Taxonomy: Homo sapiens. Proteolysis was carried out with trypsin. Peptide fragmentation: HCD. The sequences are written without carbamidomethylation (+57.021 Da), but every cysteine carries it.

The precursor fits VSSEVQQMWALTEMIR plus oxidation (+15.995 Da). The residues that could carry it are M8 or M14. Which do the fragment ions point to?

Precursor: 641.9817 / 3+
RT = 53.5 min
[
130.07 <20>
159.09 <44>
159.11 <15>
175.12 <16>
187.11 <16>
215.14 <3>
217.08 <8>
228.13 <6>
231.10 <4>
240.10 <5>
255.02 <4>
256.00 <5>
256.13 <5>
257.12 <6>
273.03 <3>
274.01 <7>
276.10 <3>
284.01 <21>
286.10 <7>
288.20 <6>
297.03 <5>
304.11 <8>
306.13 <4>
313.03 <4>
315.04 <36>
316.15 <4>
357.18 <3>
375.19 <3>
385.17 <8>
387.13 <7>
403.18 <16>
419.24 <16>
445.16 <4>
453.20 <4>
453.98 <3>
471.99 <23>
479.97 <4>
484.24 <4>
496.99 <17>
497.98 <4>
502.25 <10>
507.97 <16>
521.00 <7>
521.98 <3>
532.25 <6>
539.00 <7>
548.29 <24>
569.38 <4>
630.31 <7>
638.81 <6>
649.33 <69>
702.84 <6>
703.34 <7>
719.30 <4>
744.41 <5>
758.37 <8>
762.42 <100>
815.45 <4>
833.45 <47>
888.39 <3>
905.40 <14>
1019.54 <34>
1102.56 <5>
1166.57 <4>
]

Ion(s) y5+ at 649.33, y6+ at 762.42 and y7+ at 833.45: match for M8, no match for M14. The modification is placed on M8, which gives VSSEVQQM[+15.9949]WALTEMIR.

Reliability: confident, 99%
What each peak is: 159.09: Imm-W; 159.11: a2+; 175.12: y1+; 187.11: b2+; 215.14: internal LT; 217.08: internal SE; 228.13: internal VQ; 231.10: internal TE; 256.13: b3-H2O+; 257.12: internal QQ; 276.10: internal QM[+15.9949]; 286.10: internal SSE-H2O; 288.20: y2+; 304.11: internal SSE; 316.15: internal SEV; 357.18: internal EVQ; 375.19: a4+; 385.17: b4-H2O+; 403.18: b4+; 419.24: y3+; 484.24: b5-H2O+; 502.25: b5+; 548.29: y4+; 630.31: b6+; 638.81: y10-H2O++; 649.33: y5+; 702.84: y11-H2O++; 703.34: y11-H2O++ isotope; 744.41: y6-H2O+; 758.37: b7+; 762.42: y6+; 815.45: y7-H2O+; 833.45: y7+; 905.40: b8+; 1019.54: y8+; 1102.56: y9-CH4SO+; 1166.57: y9+